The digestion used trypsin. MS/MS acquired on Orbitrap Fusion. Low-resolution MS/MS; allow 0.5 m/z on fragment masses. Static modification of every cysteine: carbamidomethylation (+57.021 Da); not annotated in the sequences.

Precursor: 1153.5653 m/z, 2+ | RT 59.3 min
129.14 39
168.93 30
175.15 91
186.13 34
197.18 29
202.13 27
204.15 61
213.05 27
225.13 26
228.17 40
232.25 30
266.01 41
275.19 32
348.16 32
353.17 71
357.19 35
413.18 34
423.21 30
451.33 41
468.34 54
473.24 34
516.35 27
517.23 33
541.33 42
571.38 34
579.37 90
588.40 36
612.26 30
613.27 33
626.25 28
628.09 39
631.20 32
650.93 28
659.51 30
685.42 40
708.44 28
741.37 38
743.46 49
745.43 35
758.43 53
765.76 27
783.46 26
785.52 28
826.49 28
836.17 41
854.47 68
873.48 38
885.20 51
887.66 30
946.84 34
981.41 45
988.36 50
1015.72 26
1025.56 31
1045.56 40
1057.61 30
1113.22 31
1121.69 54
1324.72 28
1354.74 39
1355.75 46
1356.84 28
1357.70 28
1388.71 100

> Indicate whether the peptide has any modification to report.
Yes, it bears oxidation on M10.

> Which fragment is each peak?
y1+ (175.15), y5+ (588.40), y6+ (659.51), y7+ (758.43), y8+ (873.48), y10+ (1045.56), y12+ (1355.75), b4+ (451.33), b5+ (579.37), b7+ (783.46), b8+ (854.47), y2-H2O+ (228.17), b6-H2O+ (708.44), a4+ (423.21), a8+ (826.49), y12+ isotope (1356.84)

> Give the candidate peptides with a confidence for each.
ILSHQFGAPM(ox)YGDDVATLQAR - confident

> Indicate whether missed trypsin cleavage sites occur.
Missed cleavages: none.

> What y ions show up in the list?
y1, y5, y6, y7, y8, y10 and y12.